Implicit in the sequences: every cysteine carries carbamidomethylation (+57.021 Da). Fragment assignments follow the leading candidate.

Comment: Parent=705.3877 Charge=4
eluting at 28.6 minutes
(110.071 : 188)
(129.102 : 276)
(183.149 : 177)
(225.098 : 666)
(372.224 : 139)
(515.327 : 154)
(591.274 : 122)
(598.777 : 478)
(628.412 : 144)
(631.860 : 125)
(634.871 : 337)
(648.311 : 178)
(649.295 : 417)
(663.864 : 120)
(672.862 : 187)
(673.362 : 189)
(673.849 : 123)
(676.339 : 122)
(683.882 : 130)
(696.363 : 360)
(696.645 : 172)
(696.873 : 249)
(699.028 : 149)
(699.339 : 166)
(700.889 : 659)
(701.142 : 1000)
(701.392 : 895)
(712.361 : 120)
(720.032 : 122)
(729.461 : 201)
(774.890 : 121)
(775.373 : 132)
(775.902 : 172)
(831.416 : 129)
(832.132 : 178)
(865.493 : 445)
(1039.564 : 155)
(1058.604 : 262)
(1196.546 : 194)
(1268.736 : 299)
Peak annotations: y4 515.33, y5 +L 628.41, y6 +T 729.46, y10 1058.60, y12 +PL 1268.74, y12 2+ 634.87, y25 3+ 865.49, b2 +SH 225.10, b13 2+ 676.34, b15 2+ +AK 775.90, prec-H2O 4+ 700.89, prec-NH3 4+ 701.14, immonium H 110.07, prec-NH3 4+ 13C 701.39
Proposed sequence: SHTGDRPTSAKNVAKPLGGSQTLLNIR (0.90)
Modified residues: none
Error: +0.3 ppm
Neutral mass: 2817.522 Da

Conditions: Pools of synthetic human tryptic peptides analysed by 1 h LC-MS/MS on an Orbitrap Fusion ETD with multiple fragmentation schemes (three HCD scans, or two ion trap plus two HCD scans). Sample conditions: run type: standard. Fragmentation method: HCD. Source: synthetic peptides.